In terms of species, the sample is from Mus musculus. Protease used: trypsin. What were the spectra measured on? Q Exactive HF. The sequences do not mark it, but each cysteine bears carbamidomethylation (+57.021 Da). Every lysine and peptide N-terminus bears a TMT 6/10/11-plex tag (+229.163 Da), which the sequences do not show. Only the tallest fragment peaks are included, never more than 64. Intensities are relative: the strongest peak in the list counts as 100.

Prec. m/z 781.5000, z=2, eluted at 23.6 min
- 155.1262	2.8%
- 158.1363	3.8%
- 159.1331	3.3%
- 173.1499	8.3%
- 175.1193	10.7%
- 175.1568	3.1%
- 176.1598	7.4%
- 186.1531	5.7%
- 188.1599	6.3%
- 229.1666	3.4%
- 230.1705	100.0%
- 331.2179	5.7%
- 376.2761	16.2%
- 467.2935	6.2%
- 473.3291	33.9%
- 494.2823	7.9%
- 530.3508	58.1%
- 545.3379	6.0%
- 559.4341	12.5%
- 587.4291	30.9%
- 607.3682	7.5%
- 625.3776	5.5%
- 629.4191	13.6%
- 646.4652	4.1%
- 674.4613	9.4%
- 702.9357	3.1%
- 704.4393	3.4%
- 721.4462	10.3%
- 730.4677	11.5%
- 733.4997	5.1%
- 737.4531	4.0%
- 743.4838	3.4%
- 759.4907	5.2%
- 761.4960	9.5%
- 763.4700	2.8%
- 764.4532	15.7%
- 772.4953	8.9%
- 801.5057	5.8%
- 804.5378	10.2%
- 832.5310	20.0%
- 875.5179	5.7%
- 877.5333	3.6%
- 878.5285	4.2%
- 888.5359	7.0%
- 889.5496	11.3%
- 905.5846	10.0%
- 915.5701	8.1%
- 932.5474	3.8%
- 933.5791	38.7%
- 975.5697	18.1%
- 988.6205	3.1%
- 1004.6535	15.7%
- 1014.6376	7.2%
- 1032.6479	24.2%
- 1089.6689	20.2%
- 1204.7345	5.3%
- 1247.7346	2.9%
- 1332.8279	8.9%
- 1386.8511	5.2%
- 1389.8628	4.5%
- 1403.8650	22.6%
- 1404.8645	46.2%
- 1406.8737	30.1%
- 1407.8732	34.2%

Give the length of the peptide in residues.
9 residues in total.

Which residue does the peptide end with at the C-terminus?
K, that is, lysine.

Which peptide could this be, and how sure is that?
KSSATVGPK [firm, 99%]

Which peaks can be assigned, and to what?
376.2761 is y1, 473.3291 is y2, 530.3508 is y3, 629.4191 is y4, 730.4677 is y5, 801.5057 is y6, 888.5359 is y7, 975.5697 is y8, 587.4291 is b1, 674.4613 is b2, 761.4960 is b3, 832.5310 is b4, 933.5791 is b5, 467.2935 is b5²⁺, 1032.6479 is b6, 1089.6689 is b7, 545.3379 is b7²⁺, 743.4838 is b3-H2O, 915.5701 is b5-H2O, 1014.6376 is b6-H2O, 559.4341 is a1, 646.4652 is a2, 733.4997 is a3, 804.5378 is a4, 905.5846 is a5, 1004.6535 is a6, 772.4953 is parent-H2O²⁺, 230.1705 is tag ion

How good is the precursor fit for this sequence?
The deviation from the calculated m/z of 781.4977 is +3.0 ppm.